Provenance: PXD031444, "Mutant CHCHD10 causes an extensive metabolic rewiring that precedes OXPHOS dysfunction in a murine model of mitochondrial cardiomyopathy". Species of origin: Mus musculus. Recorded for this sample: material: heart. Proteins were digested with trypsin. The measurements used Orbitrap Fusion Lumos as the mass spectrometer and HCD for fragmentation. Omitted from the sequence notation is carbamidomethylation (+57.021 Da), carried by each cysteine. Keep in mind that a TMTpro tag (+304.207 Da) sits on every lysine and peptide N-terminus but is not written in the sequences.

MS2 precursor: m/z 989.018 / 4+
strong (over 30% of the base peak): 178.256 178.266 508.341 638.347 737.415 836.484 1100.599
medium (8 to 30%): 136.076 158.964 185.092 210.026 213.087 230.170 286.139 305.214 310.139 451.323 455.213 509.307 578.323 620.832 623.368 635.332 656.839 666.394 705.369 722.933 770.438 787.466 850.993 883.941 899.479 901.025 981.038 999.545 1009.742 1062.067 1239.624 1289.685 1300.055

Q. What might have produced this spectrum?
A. GFEVVYM(ox)TEPIDEYCVQQLKEFDGK (confidence 0.90)

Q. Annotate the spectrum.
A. 136.076 is imm Y | 305.214 is whole tag | 451.323 is y1 | 455.213 is internal-EPID | 508.341 is y2 | 509.307 is b2 | 623.368 is y3 | 638.347 is b3 | 666.394 is y6^2+ | 722.933 is y7^2+ | 737.415 is b4 | 770.438 is y4 | 836.484 is b5 | 850.993 is y9^2+ | 899.479 is y5 | 999.545 is b6 | 1062.067 is y12^2+